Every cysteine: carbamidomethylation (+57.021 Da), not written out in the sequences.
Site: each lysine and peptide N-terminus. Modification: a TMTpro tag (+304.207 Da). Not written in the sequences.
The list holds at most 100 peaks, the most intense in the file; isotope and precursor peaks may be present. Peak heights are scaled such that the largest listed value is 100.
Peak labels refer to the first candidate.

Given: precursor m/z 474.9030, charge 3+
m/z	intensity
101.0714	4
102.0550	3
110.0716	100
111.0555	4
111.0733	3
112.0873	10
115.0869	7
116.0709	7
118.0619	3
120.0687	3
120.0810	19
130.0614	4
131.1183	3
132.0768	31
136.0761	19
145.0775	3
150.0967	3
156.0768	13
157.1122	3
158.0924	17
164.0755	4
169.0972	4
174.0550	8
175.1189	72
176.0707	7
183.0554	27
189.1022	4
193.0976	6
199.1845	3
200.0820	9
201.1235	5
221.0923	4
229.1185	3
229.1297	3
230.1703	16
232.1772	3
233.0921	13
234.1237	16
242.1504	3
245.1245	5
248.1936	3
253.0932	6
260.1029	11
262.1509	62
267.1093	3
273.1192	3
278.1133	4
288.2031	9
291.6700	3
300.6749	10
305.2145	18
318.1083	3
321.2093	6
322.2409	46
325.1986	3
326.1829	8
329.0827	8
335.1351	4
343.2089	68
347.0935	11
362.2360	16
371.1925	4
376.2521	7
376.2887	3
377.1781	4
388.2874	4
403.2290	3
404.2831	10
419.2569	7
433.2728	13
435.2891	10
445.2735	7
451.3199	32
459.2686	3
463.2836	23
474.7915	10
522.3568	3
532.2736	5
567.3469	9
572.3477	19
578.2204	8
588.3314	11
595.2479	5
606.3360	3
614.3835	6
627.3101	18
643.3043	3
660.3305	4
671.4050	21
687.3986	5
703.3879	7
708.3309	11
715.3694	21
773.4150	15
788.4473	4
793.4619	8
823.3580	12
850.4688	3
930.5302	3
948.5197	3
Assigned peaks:
110.0716 H immonium
111.0733 H immonium isotope
112.0873 R-NH3 immonium
158.0924 y1-NH3
175.1189 y1
245.1245 y2-NH3
262.1509 y2
291.6700 b3-H2O^2
300.6749 b3^2
305.2145 whole tag
362.2360 b1
377.1781 y3
435.2891 a2
445.2735 b2-H2O
463.2836 b2
572.3477 a3
578.2204 y4-NH3
595.2479 y4
708.3309 y5
715.3694 b4
823.3580 y6
First choice: GTHDLW(diox)DSR
Assignment confidence: 0.90
Modified residues: dioxidation on W6 | Calculated mass: 1421.6860 Da | Mass error: +0.8 ppm | Explained intensity: 39% | Protein match: 1,4-alpha-glucan-branching enzyme (GBE1, Q04446) | Residues: 317-325 | Precursor neutral mass: 1421.687 Da | Residues whose order the peaks leave open: none

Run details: Taxon: Homo sapiens. The sample: strain: HepaRG. Cleavage enzyme: trypsin.